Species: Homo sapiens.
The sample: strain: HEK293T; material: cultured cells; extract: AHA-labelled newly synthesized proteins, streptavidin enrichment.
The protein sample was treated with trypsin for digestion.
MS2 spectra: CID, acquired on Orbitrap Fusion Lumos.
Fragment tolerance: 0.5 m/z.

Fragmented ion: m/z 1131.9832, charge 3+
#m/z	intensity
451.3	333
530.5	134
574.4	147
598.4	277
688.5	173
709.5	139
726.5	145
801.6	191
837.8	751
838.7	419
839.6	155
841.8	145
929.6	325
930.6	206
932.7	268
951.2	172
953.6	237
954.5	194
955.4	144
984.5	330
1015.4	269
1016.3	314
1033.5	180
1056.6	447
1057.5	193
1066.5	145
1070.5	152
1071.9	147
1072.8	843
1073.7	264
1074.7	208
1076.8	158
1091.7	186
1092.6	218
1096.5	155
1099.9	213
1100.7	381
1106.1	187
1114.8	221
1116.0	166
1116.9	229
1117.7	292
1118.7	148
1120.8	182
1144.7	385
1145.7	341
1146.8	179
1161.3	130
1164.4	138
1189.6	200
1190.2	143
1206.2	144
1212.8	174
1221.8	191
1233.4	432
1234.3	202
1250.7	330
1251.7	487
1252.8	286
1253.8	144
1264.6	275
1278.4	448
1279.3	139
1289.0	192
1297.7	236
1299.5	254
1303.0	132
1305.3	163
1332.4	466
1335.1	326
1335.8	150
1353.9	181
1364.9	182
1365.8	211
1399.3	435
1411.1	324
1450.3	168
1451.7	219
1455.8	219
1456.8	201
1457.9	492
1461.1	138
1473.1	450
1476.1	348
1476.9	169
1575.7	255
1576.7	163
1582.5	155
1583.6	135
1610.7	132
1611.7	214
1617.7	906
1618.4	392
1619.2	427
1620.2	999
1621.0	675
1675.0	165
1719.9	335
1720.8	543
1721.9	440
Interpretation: [TMTpro]-GLVNLQSGAPK[TMTpro]PEEN[Deamidated]PSLNIQFK[TMTpro]
Posterior probability: 30%
Alternative assignments: [TMTpro]-GLVNLQSGAPK[TMTpro]PEENPSLN[Deamidated]IQFK[TMTpro] [30%]; [TMTpro]-GLVNLQ[Deamidated]SGAPK[TMTpro]PEENPSLNIQFK[TMTpro] [5%]
Positional isomers that this scan does not fully resolve.
Precursor neutral mass: 3392.928 Da
Fragment ions, assuming the first: y1 at 451.3 | b3 at 574.4 | y2 at 598.4 | b4 at 688.5 | y3 at 726.5 | b5 at 801.6 | b11++ at 837.8 | b6 at 929.6 | b6 13C at 930.6 | y5 at 953.6 | b14++ at 1015.4 | y6 at 1066.5 | b15++ at 1072.8 | b9 at 1144.7 | b9 13C at 1145.7 | y15++ at 1161.3 | y16++ at 1189.6 | y17++ at 1233.4 | y8 at 1250.7 | b19++ at 1278.4 | y18++ at 1297.7 | b20++ at 1335.1 | y19++ at 1353.9 | y9 at 1365.8 | b21++ at 1399.3 | y20++ at 1411.1 | y12 at 1720.8 | y12 13C at 1721.9